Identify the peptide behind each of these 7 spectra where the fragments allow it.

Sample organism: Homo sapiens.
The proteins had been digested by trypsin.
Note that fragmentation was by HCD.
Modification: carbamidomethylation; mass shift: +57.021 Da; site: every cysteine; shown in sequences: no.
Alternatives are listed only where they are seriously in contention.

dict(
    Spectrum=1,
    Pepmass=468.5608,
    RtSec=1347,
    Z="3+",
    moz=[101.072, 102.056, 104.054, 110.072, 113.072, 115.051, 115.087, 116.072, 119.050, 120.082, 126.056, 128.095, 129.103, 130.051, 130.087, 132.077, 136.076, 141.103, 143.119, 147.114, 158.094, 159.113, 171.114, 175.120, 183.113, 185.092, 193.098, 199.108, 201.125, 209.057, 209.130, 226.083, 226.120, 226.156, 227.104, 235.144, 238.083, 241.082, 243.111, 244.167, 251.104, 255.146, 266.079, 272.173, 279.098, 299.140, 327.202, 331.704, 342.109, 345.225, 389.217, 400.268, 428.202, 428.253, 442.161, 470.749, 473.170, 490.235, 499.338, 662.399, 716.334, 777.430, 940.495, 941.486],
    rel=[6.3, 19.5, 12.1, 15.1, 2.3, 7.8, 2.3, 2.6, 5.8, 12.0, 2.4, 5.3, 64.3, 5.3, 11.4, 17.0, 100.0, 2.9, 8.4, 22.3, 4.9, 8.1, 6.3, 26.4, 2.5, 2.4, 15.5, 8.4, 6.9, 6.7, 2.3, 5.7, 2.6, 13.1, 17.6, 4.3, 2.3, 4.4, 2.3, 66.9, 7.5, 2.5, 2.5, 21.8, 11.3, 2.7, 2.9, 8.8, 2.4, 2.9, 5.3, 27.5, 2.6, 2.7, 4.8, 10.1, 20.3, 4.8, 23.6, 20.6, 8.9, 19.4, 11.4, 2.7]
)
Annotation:
Imm-Q 101.072
Imm-Y 136.076
y1-NH3 158.094
y1 175.120
b2-H2O 226.083
y2-NH3 255.146
y2 272.173
y5(2+) 331.704
y6(2+) 389.217
y3 400.268
int(YYD) 442.161
y7(2+) 470.749
y4 499.338
y5 662.399
y6 777.430
y7 940.495
ID: N[+0.9840]QGYYDYVKPR
Match confidence: low, 45%
Other contenders: NQ[+0.9840]GYYDYVKPR, very low, 30%; NQGYYDYVKPR picked at isotope +1, very low, 20%
Protein match: 2-oxoglutarate dehydrogenase complex component E1 (OGDH, Q02218)

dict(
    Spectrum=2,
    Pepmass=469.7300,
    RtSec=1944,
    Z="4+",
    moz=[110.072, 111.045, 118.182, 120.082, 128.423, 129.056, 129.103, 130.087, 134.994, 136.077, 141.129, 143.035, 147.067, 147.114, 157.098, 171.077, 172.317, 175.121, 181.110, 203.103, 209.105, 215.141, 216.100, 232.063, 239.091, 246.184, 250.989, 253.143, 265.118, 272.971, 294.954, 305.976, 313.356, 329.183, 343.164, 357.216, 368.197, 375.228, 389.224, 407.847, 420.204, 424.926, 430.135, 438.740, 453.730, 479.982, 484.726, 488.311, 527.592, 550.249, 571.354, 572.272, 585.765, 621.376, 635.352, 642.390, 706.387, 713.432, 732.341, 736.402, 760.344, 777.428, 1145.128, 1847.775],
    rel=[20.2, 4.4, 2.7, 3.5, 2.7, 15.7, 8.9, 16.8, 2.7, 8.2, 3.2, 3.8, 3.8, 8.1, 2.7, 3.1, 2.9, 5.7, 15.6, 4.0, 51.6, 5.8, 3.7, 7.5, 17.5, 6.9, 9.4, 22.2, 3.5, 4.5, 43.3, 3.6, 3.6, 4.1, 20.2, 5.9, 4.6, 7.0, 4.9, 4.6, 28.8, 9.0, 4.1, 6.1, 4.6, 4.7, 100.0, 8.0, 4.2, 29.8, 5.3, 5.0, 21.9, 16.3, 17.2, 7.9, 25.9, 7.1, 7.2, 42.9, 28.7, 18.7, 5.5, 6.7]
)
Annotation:
Imm-H 110.072
y1-H2O 129.103
y1-NH3 130.087
y1 147.114
a2 181.110
b2 209.105
y2 246.184
b8(2+) 343.164
y3-H2O 357.216
y3 375.228
b10(2+) 420.204
precursor-CH4SO(4+) 453.730
b11(2+) 484.726
y4 488.311
b12(2+) 550.249
y5-CH4SO 571.354
b13(2+) 585.765
y5 635.352
y6-CH4SO 642.390
y6 706.387
y7 777.428
ID: HAPGAHGGPGEMAAM[+15.9949]IEVK
Match confidence: high, 99%
Other contenders: -
Modifications: oxidation on M15
Matched intensity: 54%
Protein match: Cadherin-5 (CDH5, P33151)

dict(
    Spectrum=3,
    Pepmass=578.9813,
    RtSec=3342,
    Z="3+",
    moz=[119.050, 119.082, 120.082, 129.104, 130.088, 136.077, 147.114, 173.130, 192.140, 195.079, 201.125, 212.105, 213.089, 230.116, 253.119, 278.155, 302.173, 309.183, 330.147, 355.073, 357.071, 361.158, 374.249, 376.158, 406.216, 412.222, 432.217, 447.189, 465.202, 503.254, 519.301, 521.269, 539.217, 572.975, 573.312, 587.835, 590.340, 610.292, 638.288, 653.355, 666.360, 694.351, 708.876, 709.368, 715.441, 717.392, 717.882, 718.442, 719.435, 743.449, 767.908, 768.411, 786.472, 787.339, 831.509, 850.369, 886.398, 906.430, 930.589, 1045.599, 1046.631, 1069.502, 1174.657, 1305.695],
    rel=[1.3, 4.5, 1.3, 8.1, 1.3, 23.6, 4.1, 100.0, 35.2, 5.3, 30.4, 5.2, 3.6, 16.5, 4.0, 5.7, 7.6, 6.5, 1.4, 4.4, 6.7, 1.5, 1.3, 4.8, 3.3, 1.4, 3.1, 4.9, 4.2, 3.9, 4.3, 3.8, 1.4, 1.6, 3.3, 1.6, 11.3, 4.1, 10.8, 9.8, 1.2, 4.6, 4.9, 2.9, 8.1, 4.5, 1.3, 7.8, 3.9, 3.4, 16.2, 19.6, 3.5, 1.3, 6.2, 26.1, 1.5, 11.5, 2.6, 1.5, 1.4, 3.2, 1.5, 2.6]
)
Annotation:
y1-H2O 129.104
y1-NH3 130.088
y1 147.114
a2 173.130
b2 201.125
int(TQ-H2O) 212.105
int(TQ) 230.116
y2 278.155
b3 302.173
int(TQM) 361.158
y3 406.216
b4-H2O 412.222
y4 519.301
precursor-H2O(3+) 572.975
y5-NH3 573.312
y10(2+) 587.835
y5 590.340
y11(2+) 653.355
y12-NH3(2+) 708.876
y12(2+) 717.392
y6 718.442
y13(2+) 767.908
y13(2+) isotope 768.411
b7-H2O 787.339
y7 831.509
b8-H2O 886.398
y8 930.589
y10 1174.657
y11 1305.695
ID: SLTQMEDVLKALQMK
Match confidence: high, 99%
Other contenders: -
Modifications: none
Matched intensity: 57%
Protein match: Protein Mis18-alpha (MIS18A, Q9NYP9)

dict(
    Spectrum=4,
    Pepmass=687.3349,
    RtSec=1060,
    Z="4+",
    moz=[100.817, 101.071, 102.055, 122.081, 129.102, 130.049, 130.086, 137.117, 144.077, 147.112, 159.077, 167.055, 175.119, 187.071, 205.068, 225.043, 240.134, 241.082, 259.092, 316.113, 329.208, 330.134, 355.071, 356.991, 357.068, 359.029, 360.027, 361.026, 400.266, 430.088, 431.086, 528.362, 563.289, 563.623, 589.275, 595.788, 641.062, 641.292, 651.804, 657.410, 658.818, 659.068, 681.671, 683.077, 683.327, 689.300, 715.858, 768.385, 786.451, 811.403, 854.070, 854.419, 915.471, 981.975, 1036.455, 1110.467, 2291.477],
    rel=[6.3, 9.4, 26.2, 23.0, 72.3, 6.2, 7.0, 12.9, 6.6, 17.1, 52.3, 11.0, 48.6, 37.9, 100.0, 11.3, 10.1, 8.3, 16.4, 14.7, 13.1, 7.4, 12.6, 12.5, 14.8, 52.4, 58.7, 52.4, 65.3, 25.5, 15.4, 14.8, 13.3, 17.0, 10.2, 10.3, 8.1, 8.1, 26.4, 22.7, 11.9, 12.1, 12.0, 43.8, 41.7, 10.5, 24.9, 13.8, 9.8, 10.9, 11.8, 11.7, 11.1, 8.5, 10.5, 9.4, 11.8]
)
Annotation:
Imm-E 102.055
a2 159.077
y1 175.119
b2 187.071
b3 316.113
y5(2+) 329.208
y3 400.266
y4 528.362
y13(3+) 563.289
y13(3+) isotope 563.623
y10(2+) 651.804
y5 657.410
precursor-NH3(4+) 683.077
precursor-NH3(4+) isotope 683.327
y11(2+) 715.858
y6 786.451
y20(3+) 854.070
b17-H2O(2+) 1036.455
ID: DAEENKKEDKEKEEEEEEKPKR
Match confidence: fairly high, 90%
Other contenders: -
Modifications: none
Matched intensity: 40%
Protein match: Caldesmon (CALD1, Q05682)

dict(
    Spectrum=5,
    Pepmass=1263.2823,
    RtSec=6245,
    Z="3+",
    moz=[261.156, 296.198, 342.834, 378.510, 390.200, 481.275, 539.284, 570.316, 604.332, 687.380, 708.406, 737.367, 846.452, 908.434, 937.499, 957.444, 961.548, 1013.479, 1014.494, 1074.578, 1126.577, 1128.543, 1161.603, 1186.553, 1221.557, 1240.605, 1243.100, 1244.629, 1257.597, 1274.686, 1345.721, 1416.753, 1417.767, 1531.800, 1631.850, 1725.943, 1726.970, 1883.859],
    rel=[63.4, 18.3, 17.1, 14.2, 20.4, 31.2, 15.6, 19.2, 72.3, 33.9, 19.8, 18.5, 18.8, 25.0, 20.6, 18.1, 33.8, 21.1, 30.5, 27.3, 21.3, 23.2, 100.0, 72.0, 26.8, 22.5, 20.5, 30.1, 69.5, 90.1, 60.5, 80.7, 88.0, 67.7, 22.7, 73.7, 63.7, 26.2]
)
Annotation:
y3 261.156
b3-H2O 296.198
y4 390.200
y6 604.332
y8 846.452
b9 1013.479
y10 1074.578
b10 1126.577
b20(2+) 1128.543
y11 1161.603
b22(2+) 1221.557
b11 1240.605
y12 1274.686
y13 1345.721
y14 1416.753
y14 isotope 1417.767
y15 1531.800
ID: LSIMTSENHLNNSDKEVDEVDAALSDLEITLEGGK picked at isotope +1
Match confidence: fairly high, 90%
Other contenders: -
Modifications: none
Matched intensity: 55%
Protein match: Fermitin family homolog 2 (FERMT2, Q96AC1)

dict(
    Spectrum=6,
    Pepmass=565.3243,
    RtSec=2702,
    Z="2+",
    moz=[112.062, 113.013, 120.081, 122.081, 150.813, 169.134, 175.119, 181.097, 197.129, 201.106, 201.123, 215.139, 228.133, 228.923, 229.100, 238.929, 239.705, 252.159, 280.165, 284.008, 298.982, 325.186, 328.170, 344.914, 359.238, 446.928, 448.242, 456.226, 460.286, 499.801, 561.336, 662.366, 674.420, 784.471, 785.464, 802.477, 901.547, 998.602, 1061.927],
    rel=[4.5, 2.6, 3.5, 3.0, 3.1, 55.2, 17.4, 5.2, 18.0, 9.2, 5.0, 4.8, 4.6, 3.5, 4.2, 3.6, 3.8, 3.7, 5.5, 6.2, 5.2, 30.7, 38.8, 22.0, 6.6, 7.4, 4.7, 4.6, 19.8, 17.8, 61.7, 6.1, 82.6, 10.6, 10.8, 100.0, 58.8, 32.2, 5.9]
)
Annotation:
int(PV-CO) 169.134
y1 175.119
int(PV) 197.129
a2 201.106
int(LT) 215.139
int(VQ) 228.133
b2 229.100
int(PVQ) 325.186
b3 328.170
y3 359.238
b4 456.226
y4 460.286
y9(2+) 499.801
y5 561.336
y6 674.420
y7-H2O 784.471
y7-NH3 785.464
y7 802.477
y8 901.547
y9 998.602
ID: MPVQLTTALR
Match confidence: high, 99%
Other contenders: -
Modifications: none
Matched intensity: 85%
Protein match: Hyaluronan synthase 3 (HAS3, O00219)

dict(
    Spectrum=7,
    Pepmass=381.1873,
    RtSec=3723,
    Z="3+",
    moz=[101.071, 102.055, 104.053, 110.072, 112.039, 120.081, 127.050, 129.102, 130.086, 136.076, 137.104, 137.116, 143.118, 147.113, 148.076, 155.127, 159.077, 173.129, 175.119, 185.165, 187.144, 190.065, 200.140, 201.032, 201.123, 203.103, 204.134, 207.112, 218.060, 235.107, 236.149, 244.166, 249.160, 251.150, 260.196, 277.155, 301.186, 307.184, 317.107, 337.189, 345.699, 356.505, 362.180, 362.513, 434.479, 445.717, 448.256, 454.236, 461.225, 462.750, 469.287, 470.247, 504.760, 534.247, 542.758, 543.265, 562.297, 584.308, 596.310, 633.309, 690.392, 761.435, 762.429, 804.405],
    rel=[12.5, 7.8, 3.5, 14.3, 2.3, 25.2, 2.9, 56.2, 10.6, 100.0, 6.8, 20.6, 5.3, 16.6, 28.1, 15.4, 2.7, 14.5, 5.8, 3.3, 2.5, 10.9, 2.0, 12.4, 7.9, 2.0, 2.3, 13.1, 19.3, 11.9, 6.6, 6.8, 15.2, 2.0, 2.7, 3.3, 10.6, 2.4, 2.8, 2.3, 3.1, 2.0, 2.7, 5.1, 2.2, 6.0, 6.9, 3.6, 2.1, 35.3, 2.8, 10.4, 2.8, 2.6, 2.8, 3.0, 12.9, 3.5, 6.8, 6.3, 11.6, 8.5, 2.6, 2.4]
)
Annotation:
Imm-F 120.081
y1-H2O 129.102
y1-NH3 130.086
Imm-Y 136.076
y1 147.113
a2 190.065
int(AK) 200.140
int(YA-CO) 207.112
b2 218.060
int(YA) 235.107
y2 244.166
y3 301.186
y6-NH3(2+) 337.189
y6(2+) 345.699
y9(3+) 362.180
y4 448.256
y8-NH3(2+) 454.236
y8(2+) 462.750
y9-NH3(2+) 534.247
y5 562.297
y6 690.392
y7 761.435
ID: GCYAKNFGPK
Match confidence: high, 99%
Other contenders: -
Modifications: only the fixed ones
Matched intensity: 58%